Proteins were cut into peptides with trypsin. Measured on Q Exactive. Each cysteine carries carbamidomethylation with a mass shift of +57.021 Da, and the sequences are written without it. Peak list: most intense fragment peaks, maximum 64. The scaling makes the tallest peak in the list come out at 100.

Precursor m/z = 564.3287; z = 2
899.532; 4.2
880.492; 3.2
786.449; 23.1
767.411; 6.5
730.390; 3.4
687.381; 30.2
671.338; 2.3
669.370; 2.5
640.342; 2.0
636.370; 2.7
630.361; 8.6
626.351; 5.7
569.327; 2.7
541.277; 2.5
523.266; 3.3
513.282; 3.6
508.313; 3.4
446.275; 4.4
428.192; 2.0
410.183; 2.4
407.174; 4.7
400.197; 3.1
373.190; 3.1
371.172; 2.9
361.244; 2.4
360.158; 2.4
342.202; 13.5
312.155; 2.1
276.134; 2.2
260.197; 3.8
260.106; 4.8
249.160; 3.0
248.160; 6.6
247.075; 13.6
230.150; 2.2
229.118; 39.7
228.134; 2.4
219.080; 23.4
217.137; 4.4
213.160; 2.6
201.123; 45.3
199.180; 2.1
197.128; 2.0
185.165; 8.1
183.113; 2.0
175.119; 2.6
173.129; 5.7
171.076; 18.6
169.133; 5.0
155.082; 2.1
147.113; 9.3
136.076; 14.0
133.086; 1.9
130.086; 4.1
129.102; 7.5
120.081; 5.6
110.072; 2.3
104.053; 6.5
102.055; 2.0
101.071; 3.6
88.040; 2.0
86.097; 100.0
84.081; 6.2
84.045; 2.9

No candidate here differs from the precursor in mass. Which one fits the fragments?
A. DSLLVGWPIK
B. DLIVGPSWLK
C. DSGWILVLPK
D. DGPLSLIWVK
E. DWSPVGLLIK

B
The matched b and y ions number 2 for A, 9 for B, 1 for C, 1 for D and 2 for E.

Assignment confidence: very strong
Marked peaks: 84.081 is imm K-NH3, 86.097 is imm L/I, 88.040 is a1, 129.102 is y1-H2O, 130.086 is y1-NH3, 147.113 is y1, 155.082 is internal GP, 185.165 is internal IV-CO, 201.123 is a2, 213.160 is internal IV, 229.118 is b2, 260.197 is y2, 342.202 is b3, 371.172 is internal PSW, 428.192 is internal GPSW, 446.275 is y3, 630.361 is y5, 669.370 is y6-H2O, 687.381 is y6, 786.449 is y7, 899.532 is y8
Probable co-eluting peptide: DMLMQFITK/2 at m/z 563.79, with 247.075 is b2, 248.160 is y2, 360.158 is b3, 361.244 is y3, 508.313 is y4, 636.370 is y5, 767.411 is y6, 880.492 is y7